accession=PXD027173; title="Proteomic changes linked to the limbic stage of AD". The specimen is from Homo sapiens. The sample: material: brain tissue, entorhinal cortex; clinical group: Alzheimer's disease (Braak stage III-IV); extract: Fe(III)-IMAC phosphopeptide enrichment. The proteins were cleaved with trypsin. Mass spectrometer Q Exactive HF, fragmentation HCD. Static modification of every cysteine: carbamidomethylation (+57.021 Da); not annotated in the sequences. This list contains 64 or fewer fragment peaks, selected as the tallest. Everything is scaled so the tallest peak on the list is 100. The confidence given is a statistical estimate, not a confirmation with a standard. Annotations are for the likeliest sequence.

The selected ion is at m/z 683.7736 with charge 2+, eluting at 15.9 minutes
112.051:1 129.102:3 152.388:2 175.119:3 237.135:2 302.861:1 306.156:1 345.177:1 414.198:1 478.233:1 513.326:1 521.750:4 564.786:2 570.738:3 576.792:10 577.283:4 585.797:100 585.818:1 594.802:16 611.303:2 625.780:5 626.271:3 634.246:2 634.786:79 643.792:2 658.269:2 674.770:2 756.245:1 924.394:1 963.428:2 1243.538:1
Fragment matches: 175.119 -> y1+ | 611.303 -> y4+ | 345.177 -> b3+ | 756.245 -> b6+ | 513.326 -> y4-H3PO4+ | 924.394 -> y7-H3PO4+ | 570.738 -> y9-H3PO4++ | 414.198 -> b4-H3PO4+ | 658.269 -> b6-H3PO4+ | 634.786 -> prec-H3PO4++ | 674.770 -> prec-H2O++
Shortlist:
#1 KSES[Phospho]EDS[Phospho]IRR, 0.98
Molecular formula: C47H85N17O26P2
Calculated mass: 1365.5327 Da
Matched intensity: 37%
Backbone bonds with an ion: 3 of 9
Residues the ladder does not order: K1-E3, S4-D6, S7-R9